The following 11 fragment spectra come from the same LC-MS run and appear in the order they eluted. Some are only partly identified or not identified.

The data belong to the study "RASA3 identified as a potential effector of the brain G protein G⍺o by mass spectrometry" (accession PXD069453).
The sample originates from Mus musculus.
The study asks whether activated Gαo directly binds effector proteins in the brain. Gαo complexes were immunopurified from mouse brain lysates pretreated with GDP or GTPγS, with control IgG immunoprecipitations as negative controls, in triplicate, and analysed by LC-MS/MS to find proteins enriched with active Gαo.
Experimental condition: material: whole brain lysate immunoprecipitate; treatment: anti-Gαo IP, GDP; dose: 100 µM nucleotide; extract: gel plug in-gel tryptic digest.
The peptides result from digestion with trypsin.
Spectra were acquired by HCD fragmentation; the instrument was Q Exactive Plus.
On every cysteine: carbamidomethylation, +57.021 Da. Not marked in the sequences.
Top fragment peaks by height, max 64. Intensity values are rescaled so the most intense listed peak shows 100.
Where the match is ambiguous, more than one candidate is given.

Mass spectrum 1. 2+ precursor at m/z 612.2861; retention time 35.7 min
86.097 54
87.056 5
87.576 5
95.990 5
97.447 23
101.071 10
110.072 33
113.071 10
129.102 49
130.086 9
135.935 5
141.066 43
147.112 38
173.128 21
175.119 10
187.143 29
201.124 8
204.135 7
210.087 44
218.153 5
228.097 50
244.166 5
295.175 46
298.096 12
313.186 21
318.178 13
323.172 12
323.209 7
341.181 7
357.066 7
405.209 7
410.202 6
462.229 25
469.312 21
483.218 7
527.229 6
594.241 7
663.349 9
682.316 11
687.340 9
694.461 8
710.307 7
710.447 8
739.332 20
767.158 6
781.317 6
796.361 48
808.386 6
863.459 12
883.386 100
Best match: (+26)-GGSISGGGYGSGGGK
Probability: 0.90
Calculated mass: 1222.5578 Da
Mass error: -0.1 ppm
Intensity explained: 65%
Taxon: Homo sapiens
Fragment assignments:
* 86.097 = immonium L/I
* 113.071 = a2
* 129.102 = y1-H2O
* 130.086 = y1-NH3
* 141.066 = b2
* 147.112 = y1
* 173.128 = internal SI-CO
* 201.124 = internal SI
* 204.135 = y2
* 210.087 = b3-H2O
* 228.097 = b3
* 313.186 = a4
* 318.178 = y4
* 323.172 = b4-H2O
* 341.181 = b4
* 405.209 = y5
* 410.202 = b5-H2O
* 462.229 = y6
* 682.316 = y8
* 739.332 = y9
* 796.361 = y10
* 883.386 = y11

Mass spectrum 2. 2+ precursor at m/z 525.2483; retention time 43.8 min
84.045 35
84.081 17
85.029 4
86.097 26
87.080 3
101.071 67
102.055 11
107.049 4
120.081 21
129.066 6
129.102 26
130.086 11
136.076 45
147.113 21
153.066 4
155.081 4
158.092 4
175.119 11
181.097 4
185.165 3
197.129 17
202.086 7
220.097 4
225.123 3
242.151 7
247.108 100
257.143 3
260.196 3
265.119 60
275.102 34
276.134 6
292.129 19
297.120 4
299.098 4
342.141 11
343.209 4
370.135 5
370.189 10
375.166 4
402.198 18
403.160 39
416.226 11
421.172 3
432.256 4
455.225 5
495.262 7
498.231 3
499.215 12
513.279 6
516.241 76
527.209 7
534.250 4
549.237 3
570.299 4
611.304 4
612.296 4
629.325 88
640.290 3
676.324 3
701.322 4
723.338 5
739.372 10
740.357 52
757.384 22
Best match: EYQLND(-h2o)SAK
Probability: 0.70
Could also be: EYQLNDS(-h2o)AK, 0.15
The peaks do not settle the modification site.
Taxon: Mus musculus
Fragment assignments (first sequence):
* 84.045 = immonium E-H2O
* 84.081 = immonium K-NH3
* 86.097 = immonium L/I
* 101.071 = immonium Q
* 102.055 = a1
* 129.102 = y1-H2O
* 130.086 = y1-NH3
* 136.076 = immonium Y
* 147.113 = y1
* 242.151 = internal QL
* 265.119 = a2
* 275.102 = b2-H2O
* 292.129 = internal YQ
* 299.098 = internal ND(-h2o)S
* 370.135 = internal ND(-h2o)SA
* 370.189 = y7-H2O++
* 402.198 = y4
* 403.160 = b3-H2O
* 421.172 = b3
* 498.231 = y5-H2O
* 499.215 = y5-NH3
* 516.241 = y5
* 534.250 = b4
* 612.296 = y6-NH3
* 629.325 = y6
* 739.372 = y7-H2O
* 740.357 = y7-NH3
* 757.384 = y7

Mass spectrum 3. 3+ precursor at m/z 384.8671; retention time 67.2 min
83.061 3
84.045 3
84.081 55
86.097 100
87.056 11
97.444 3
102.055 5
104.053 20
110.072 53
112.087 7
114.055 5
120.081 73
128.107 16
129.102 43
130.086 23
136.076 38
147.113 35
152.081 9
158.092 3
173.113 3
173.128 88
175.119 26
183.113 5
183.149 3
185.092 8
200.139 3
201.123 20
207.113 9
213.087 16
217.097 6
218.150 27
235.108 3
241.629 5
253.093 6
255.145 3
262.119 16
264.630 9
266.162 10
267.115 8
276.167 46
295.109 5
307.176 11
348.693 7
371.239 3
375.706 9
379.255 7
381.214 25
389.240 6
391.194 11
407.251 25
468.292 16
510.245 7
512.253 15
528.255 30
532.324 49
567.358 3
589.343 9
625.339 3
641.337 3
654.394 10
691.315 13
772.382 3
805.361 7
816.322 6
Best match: HKFDLMYAK
Probability: 0.99
Calculated mass: 1151.5798 Da
Mass error: -0.2 ppm
Intensity explained: 56%
Fragment assignments:
* 84.081 = immonium K-NH3
* 86.097 = immonium L/I
* 104.053 = immonium M
* 110.072 = immonium H
* 120.081 = immonium F
* 129.102 = y1-H2O
* 130.086 = y1-NH3
* 136.076 = immonium Y
* 147.113 = y1
* 200.139 = y2-H2O
* 201.123 = y2-NH3
* 207.113 = internal YA-CO
* 218.150 = y2
* 235.108 = internal YA
* 264.630 = b4++
* 266.162 = b2
* 267.115 = internal MY-CO
* 295.109 = internal MY
* 381.214 = y3
* 510.245 = b4-H2O
* 512.253 = y4
* 528.255 = b4
* 625.339 = y5
* 641.337 = b5
* 772.382 = b6

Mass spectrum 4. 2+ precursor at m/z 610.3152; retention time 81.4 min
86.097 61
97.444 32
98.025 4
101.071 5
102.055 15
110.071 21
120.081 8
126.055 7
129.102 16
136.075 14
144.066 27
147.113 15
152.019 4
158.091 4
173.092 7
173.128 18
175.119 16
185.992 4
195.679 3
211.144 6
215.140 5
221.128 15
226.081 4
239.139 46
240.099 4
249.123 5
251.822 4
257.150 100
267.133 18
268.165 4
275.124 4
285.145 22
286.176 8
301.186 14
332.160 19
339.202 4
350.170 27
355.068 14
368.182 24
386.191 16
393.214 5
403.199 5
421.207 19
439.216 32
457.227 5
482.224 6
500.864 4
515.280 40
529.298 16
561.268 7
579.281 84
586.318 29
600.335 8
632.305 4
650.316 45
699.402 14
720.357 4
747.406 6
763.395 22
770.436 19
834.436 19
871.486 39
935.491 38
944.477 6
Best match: (ac)-EITALAPSTM(ox)K
Probability: 0.80
Fragment assignments:
* 86.097 = immonium L/I
* 102.055 = immonium E
* 129.102 = y1-H2O
* 144.066 = a1
* 147.113 = y1
* 173.092 = internal TA
* 215.140 = internal IT
* 257.150 = a2
* 267.133 = b2-H2O
* 268.165 = internal ITA-H2O
* 285.145 = b2
* 286.176 = internal ITA
* 368.182 = b3-H2O
* 386.191 = b3
* 439.216 = b4-H2O
* 457.227 = b4
* 482.224 = y4
* 515.280 = y5-CH4SO
* 561.268 = y5-H2O
* 579.281 = y5
* 586.318 = y6-CH4SO
* 632.305 = y6-H2O
* 650.316 = y6
* 699.402 = y7-CH4SO
* 763.395 = y7
* 770.436 = y8-CH4SO
* 834.436 = y8
* 871.486 = y9-CH4SO
* 935.491 = y9

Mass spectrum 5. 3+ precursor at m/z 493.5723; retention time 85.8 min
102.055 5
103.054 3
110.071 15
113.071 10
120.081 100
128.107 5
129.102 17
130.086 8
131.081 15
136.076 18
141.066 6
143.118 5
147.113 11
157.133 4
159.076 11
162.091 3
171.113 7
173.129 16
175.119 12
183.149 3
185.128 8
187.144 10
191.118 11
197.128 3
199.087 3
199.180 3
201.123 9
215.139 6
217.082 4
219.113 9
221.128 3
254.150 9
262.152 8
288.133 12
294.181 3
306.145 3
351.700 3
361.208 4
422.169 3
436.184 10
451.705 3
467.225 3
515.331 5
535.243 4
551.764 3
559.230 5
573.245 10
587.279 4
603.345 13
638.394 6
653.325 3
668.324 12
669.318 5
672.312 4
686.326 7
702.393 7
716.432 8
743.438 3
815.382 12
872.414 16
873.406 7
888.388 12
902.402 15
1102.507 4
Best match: no confident match

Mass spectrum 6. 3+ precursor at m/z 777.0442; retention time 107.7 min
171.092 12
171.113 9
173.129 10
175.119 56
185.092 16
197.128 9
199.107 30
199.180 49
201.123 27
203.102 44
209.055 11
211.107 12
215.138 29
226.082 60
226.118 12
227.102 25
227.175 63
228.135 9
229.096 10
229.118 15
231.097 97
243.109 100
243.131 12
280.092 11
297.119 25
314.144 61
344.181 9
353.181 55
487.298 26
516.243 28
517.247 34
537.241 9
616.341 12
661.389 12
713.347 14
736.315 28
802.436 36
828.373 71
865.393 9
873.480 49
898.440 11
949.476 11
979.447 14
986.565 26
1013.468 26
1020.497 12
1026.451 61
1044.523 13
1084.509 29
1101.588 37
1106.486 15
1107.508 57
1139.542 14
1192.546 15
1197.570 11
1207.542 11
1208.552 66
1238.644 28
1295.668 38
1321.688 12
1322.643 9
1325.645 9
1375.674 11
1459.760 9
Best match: NQALNTDNYGHDLASVQ(deam)ALQR
Probability: 0.95
Calculated mass: 2328.1095 Da
Mass error: +0.6 ppm
Intensity explained: 32%
Taxon: Mus musculus
Fragment assignments:
* 175.119 = y1
* 226.082 = b2-NH3
* 243.109 = b2
* 297.119 = b3-NH3
* 314.144 = b3
* 487.298 = y4
* 616.341 = y5
* 802.436 = y7
* 873.480 = y8
* 986.565 = y9
* 1101.588 = y10
* 1238.644 = y11
* 1295.668 = y12

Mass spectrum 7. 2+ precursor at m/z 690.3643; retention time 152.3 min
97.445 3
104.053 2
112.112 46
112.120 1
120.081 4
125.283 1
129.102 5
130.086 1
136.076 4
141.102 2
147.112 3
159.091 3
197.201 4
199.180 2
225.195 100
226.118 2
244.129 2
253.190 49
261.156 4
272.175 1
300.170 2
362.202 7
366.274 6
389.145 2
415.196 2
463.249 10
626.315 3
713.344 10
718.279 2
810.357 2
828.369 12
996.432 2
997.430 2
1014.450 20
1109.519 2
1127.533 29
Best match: (+26)-LIIWDSYTTNK
Probability: 0.80
Fragment assignments:
* 112.112 = a1
* 129.102 = y1-H2O
* 130.086 = y1-NH3
* 136.076 = immonium Y
* 147.112 = y1
* 159.091 = immonium W
* 225.195 = a2
* 244.129 = y2-NH3
* 253.190 = b2
* 261.156 = y2
* 272.175 = internal IW-CO
* 300.170 = internal IW
* 362.202 = y3
* 366.274 = b3
* 389.145 = internal WDS
* 415.196 = internal IWD
* 463.249 = y4
* 626.315 = y5
* 713.344 = y6
* 810.357 = y7-H2O
* 828.369 = y7
* 996.432 = y8-H2O
* 997.430 = y8-NH3
* 1014.450 = y8
* 1109.519 = y9-H2O
* 1127.533 = y9

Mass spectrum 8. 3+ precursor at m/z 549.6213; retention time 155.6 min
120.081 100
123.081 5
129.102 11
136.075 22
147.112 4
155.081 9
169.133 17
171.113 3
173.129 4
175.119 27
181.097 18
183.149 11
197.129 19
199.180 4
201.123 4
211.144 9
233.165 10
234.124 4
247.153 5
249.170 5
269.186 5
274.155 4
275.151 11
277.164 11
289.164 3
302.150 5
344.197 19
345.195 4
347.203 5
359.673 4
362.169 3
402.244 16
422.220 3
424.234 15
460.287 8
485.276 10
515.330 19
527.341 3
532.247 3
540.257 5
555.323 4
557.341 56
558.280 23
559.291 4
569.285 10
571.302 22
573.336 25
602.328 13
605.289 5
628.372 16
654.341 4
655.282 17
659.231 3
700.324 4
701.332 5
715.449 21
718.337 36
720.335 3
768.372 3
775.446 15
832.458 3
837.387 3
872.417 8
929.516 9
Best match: (+26)-LHFFM(ox)PGFAPLTAR
Probability: 0.90
Calculated mass: 1645.8439 Da
Mass error: -1.1 ppm
Intensity explained: 50%
Fragment assignments:
* 120.081 = immonium F
* 155.081 = internal PG
* 175.119 = y1
* 183.149 = internal PL-CO
* 211.144 = internal PL
* 249.170 = a2
* 277.164 = b2
* 302.150 = internal PGF
* 347.203 = y3
* 359.673 = b5++
* 424.234 = b3
* 460.287 = y4
* 557.341 = y5
* 571.302 = b4
* 628.372 = y6
* 654.341 = b5-CH4SO
* 700.324 = b5-H2O
* 718.337 = b5
* 775.446 = y7
* 832.458 = y8
* 872.417 = b7
* 929.516 = y9

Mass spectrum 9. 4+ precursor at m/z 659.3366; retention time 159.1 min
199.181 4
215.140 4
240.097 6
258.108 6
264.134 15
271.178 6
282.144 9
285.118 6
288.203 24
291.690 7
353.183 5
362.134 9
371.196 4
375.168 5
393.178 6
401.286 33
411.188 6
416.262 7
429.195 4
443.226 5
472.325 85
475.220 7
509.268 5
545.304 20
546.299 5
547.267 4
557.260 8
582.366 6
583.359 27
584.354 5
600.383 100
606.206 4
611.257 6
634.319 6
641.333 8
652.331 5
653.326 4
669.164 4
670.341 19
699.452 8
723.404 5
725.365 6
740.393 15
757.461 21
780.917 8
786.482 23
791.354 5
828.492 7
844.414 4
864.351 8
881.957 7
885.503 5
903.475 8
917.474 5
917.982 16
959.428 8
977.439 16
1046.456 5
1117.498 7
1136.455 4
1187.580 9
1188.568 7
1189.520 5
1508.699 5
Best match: (ac)-EKEQLMASDDFGRDLASVQALLR
Probability: 0.85
Calculated mass: 2633.3119 Da
Mass error: +2.0 ppm
Intensity explained: 55%
Taxon: Mus musculus
Fragment assignments:
* 240.097 = internal EQ-H2O
* 258.108 = internal EQ
* 271.178 = y2-NH3
* 282.144 = b2-H2O
* 288.203 = y2
* 401.286 = y3
* 411.188 = b3-H2O
* 429.195 = b3
* 472.325 = y4
* 557.260 = b4
* 583.359 = y5-NH3
* 600.383 = y5
* 652.331 = b5-H2O
* 670.341 = b5
* 699.452 = y6
* 786.482 = y7
* 881.957 = y16++
* 917.474 = y17++
* 959.428 = b17-H2O++

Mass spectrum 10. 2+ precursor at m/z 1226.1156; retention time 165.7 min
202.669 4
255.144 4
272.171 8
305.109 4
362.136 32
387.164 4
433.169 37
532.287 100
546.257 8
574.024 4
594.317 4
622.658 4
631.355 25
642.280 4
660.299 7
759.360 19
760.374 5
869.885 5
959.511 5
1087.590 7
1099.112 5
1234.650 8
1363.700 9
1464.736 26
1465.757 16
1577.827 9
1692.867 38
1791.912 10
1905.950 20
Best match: (ac)-FDGALNVDLTEFQTNLVPYPR
Probability: 0.90
Calculated mass: 2450.2118 Da
Mass error: +2.0 ppm
Intensity explained: 87%
Fragment assignments:
* 255.144 = y2-NH3
* 272.171 = y2
* 305.109 = b2
* 362.136 = b3
* 433.169 = b4
* 532.287 = y4
* 546.257 = b5
* 631.355 = y5
* 642.280 = b6-H2O
* 660.299 = b6
* 759.360 = b7
* 1087.590 = y9
* 1234.650 = y10
* 1363.700 = y11
* 1464.736 = y12
* 1577.827 = y13
* 1692.867 = y14
* 1791.912 = y15
* 1905.950 = y16

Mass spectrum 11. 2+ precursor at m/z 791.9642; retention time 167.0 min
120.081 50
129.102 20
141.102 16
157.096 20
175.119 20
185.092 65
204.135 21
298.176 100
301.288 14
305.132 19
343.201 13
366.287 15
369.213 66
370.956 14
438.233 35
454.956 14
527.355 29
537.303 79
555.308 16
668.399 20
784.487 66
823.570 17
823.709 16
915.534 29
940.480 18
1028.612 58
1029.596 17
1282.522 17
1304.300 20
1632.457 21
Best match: (+26)-SALASVIMGLSPILGK
Probability: 0.90
Calculated mass: 1581.9164 Da
Mass error: -1.6 ppm
Intensity explained: 68%
Taxon: Mus musculus
Fragment assignments:
* 129.102 = y1-H2O
* 157.096 = a2
* 185.092 = b2
* 204.135 = y2
* 298.176 = b3
* 369.213 = b4
* 438.233 = b5-H2O
* 527.355 = y5
* 537.303 = b6-H2O
* 555.308 = b6
* 668.399 = b7
* 784.487 = y8
* 915.534 = y9
* 1028.612 = y10